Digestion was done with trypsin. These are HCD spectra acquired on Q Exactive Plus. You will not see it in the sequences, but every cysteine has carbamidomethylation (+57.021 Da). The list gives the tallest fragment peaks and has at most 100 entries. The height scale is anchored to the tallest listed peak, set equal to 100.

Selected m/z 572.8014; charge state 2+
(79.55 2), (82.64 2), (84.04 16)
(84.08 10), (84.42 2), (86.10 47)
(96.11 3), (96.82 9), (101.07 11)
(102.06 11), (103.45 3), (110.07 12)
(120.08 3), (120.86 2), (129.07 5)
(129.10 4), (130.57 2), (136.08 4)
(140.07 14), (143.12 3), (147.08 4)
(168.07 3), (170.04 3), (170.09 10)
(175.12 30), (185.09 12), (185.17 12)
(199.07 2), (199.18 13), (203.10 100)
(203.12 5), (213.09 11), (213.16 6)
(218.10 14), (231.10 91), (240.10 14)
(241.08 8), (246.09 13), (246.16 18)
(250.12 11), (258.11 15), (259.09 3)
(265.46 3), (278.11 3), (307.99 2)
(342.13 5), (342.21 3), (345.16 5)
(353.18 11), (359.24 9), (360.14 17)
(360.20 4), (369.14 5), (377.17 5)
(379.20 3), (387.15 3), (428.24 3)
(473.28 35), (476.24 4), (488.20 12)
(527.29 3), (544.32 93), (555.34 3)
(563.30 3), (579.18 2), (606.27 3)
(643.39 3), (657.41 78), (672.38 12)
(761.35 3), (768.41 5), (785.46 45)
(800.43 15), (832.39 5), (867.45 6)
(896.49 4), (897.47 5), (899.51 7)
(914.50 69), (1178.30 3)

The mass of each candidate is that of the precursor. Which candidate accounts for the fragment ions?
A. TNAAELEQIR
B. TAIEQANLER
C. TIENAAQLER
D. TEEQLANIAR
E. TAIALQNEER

D, which is TEEQLANIAR. A count of matched b and y ions gives 1 for A, 1 for B, 1 for C, 11 for D and 1 for E.

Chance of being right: 0.99
Peaks accounted for:
y1 +R 175.12
y2 +A 246.16
y3 +I 359.24
y4 +N 473.28
y5 +A 544.32
y6 +L 657.41
y7 +Q 785.46
y8 +E 914.50
b2 +TE 231.10
b3 +E 360.14
b4 +Q 488.20
y3-NH3 342.21
y8-H2O 896.49
b2-H2O 213.09
b3-H2O 342.13
a2 203.10
EQ-H2O internal 240.10
EE-H2O internal 241.08
EQ internal 258.11
EE internal 259.09
EEQ-H2O internal 369.14
EEQ internal 387.15
immonium E-H2O 84.04
immonium L/I 86.10
immonium Q 101.07
immonium E 102.06